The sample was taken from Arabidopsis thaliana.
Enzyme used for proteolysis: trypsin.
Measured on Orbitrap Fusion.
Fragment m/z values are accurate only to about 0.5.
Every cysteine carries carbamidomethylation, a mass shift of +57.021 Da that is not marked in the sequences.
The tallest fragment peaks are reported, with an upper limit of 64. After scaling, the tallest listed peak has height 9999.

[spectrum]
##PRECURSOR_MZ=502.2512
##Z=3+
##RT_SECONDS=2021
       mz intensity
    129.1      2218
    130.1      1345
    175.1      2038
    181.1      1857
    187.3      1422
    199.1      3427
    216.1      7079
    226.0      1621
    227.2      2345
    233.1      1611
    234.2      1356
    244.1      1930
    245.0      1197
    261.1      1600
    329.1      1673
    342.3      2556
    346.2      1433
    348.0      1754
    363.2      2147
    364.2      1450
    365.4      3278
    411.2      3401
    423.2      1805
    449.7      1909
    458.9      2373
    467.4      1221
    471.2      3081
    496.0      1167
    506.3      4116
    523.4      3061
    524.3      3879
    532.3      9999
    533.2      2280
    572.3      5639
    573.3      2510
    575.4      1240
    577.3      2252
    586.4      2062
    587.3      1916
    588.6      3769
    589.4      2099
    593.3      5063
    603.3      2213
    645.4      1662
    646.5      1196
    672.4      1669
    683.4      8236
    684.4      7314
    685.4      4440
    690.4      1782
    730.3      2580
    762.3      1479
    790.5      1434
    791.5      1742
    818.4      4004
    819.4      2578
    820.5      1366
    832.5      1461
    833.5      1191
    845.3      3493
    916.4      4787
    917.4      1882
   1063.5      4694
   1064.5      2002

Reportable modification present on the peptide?
No, nothing to report.

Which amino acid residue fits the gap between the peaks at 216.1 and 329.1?
The gap comes to 113.0. The residue that fits is leucine or isoleucine (L/I), residue mass 113.1.

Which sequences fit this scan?
#1 SQILFADHSSAGGSK (prob. 0.99)

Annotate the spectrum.
532.3  y11++
216.1  b2+
593.3  y7+
916.4  y10+
1063.5  y11+
506.3  y6+
588.6  y12++
845.3  y9+
199.1  b2-NH3+
365.4  y8++
730.3  y8+
458.9  y10++
129.1  y1-H2O+
589.4  b5+
1064.5  y11+ M+1
917.4  y10+ M+1
423.2  y9++
348.0  y4+
329.1  b3+
645.4  y13++